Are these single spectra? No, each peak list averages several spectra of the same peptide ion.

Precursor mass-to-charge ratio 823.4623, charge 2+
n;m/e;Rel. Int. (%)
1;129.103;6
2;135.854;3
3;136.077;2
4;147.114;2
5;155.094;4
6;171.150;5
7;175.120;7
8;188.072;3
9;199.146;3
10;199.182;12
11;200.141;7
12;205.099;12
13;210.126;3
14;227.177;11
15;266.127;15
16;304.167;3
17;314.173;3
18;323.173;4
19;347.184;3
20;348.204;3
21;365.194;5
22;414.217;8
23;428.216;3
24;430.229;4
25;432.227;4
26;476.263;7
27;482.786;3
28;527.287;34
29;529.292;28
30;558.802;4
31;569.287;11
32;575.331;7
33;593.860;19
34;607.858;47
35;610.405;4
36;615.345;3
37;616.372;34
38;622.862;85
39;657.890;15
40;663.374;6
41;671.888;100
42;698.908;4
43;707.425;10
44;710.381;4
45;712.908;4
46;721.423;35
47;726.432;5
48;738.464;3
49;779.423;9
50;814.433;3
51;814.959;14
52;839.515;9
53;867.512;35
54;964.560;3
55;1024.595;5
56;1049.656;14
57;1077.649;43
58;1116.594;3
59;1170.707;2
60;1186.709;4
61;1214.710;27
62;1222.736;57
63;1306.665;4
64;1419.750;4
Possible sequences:
1) IIINRQEPLHQVW (99%)
PTMs: none | Theoretical neutral mass: 1644.9100 Da | Intensity explained: 56% | Cleavages seen: 10 of 12 | Organism: Escherichia coli | Order taken from the database: N4-R5
Peak identities:
205.099: y1 +W
304.167: y2 +V
432.227: y3 +Q
569.287: y4 +H
779.423: y6 +PL
1306.665: y10
1419.750: y11 +I
710.381: y11^2+
227.177: b2 +II
610.405: b5 +INR
738.464: b6 +Q
867.512: b7 +E
964.560: b8 +P
482.786: b8^2+
1077.649: b9 +L
1214.710: b10 +H
607.858: b10^2+
671.888: b11^2+ +Q
721.423: b12^2+ +V
414.217: y3-H2O
663.374: b11-NH3^2+
712.908: b12-NH3^2+
199.182: a2
839.515: a7
1049.656: a9
1186.709: a10
814.959: precursor-NH3^2+
266.127: int HQ
348.204: int PLH
365.194: int HQV
476.263: int PLHQ
575.331: int PLHQV

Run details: Species of origin: Escherichia coli. Fragmentation | HCD.